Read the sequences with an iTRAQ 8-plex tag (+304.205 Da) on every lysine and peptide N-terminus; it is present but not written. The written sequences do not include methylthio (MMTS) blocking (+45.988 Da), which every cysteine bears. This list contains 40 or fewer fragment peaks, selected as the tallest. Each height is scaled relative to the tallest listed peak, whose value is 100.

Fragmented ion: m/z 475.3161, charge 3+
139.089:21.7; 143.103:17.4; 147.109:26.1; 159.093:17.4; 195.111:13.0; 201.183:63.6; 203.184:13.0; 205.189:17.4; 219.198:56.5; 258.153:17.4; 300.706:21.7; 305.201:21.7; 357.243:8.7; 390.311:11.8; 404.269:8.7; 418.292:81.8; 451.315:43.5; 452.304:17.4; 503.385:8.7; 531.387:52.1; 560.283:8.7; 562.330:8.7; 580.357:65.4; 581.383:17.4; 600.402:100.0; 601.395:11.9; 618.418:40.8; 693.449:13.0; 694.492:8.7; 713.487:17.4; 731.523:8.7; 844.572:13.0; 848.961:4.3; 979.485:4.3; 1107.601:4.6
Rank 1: LLSLLEK (0.50); alternatively LISLIEK (0.50)
Leucine and isoleucine cannot be told apart here.
Marked peaks (first sequence):
139.089:21.7 unassigned; 143.103:17.4 unassigned; 147.109:26.1 unassigned; 159.093:17.4 unassigned; 195.111:13.0 unassigned; 201.183:63.6 unassigned; 203.184:13.0 unassigned; 205.189:17.4 unassigned; 219.198:56.5 unassigned; 258.153:17.4 unassigned; 300.706:21.7 unassigned; 305.201:21.7 unassigned; 357.243:8.7 unassigned; 390.311:11.8 unassigned; 404.269:8.7 unassigned; 418.292:81.8 b1; 451.315:43.5 y1; 452.304:17.4 unassigned; 503.385:8.7 a2; 531.387:52.1 b2; 560.283:8.7 unassigned; 562.330:8.7 unassigned; 580.357:65.4 y2; 581.383:17.4 unassigned; 600.402:100.0 b3-H2O; 601.395:11.9 unassigned; 618.418:40.8 b3; 693.449:13.0 y3; 694.492:8.7 unassigned; 713.487:17.4 b4-H2O; 731.523:8.7 unassigned; 844.572:13.0 b5; 848.961:4.3 unassigned; 979.485:4.3 unassigned; 1107.601:4.6 unassigned

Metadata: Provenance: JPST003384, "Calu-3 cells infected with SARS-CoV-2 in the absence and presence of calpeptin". The sample comes from Homo sapiens. The sample: strain: Calu-3; material: cells. The proteins had been digested by trypsin. Acquisition was done on TripleTOF 5600.